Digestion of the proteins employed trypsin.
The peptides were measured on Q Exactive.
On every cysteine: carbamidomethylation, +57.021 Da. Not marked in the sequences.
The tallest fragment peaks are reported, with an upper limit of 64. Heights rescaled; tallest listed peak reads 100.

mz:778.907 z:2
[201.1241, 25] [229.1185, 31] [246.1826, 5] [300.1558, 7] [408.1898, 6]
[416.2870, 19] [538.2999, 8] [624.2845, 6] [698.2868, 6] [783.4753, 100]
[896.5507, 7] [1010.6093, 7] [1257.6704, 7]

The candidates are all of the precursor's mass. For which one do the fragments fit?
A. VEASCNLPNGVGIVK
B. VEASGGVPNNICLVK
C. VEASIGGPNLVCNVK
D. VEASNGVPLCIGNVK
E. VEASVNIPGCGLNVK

A, peptide VEASCNLPNGVGIVK. The b and y ion matches total 8 for A, 4 for B, 4 for C, 4 for D and 4 for E.

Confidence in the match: 99%
Fragment annotation: y8 783.48, b2 229.12, a2 201.12, y4 416.29, int PNGVGI 538.30, b3 300.16, y12 1257.67, y9 896.55, y10 1010.61, y2 246.18